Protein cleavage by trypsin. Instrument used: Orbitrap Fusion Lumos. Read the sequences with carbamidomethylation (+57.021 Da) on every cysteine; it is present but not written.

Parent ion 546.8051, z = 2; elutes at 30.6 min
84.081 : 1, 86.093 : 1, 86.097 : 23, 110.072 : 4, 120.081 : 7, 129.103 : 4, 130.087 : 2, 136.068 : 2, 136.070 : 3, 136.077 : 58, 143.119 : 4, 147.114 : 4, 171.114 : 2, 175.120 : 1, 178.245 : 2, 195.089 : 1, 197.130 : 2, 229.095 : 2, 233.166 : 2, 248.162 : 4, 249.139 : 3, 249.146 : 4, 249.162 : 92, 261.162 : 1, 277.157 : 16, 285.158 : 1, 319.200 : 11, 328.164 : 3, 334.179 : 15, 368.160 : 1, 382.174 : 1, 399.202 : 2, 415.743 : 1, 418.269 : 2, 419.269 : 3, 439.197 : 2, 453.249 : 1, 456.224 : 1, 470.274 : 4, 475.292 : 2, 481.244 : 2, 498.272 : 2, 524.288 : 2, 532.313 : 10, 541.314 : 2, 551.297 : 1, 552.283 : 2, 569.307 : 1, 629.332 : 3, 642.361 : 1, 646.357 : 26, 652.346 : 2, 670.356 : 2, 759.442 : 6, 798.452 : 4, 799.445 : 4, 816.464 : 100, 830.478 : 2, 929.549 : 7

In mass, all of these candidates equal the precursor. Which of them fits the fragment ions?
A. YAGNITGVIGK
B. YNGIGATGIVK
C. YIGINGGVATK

Choice C (YIGINGGVATK). Matched fragment ions of the b and y series: 2 for A, 2 for B and 12 for C.

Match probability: 0.99
Fragment ions:
816.464 → y9
249.162 → a2
136.077 → Imm-Y
646.357 → y7
86.097 → Imm-L/I
277.157 → b2
334.179 → b3
319.200 → y3
532.313 → y6
929.549 → y10
759.442 → y8
129.103 → y1-H2O
798.452 → y9-H2O
147.114 → y1
248.162 → y2
799.445 → y9-NH3
143.119 → internal IG-CO
328.164 → internal NGGV
629.332 → y7-NH3
475.292 → y5
418.269 → y4
171.114 → internal IG
130.087 → y1-NH3
229.095 → internal NGG
285.158 → internal GIN
84.081 → Imm-K-NH3